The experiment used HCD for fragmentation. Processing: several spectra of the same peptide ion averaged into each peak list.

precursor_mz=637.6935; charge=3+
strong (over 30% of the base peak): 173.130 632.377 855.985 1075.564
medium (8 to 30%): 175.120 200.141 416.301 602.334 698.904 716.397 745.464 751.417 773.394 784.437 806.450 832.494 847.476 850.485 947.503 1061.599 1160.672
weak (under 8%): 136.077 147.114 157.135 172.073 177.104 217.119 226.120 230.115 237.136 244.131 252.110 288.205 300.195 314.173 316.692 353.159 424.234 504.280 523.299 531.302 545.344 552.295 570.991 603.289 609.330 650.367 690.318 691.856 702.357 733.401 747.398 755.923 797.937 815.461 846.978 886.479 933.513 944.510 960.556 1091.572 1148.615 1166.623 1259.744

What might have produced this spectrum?
SIVTNHVVTQSISELRK
Confidence in the match: 99%

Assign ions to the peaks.
147.114 → y1
173.130 → a2
200.141 → y3-NH3++
230.115 → internal TQ
237.136 → internal HV
252.110 → internal NH
300.195 → b3
316.692 → y5++
353.159 → internal TNH
416.301 → y3
531.302 → y9++
545.344 → y4
570.991 → y15+++
632.377 → y5
698.904 → y12++
733.401 → b7-H2O
745.464 → y6
751.417 → b7
755.923 → y13++
797.937 → y14-NH3++
806.450 → y14++
815.461 → y7-NH3
832.494 → y7
846.978 → y15-H2O++
847.476 → y15-NH3++
850.485 → b8
855.985 → y15++
933.513 → b9-H2O
960.556 → y8
1061.599 → y9
1148.615 → b11-H2O
1160.672 → y10
1166.623 → b11
1259.744 → y11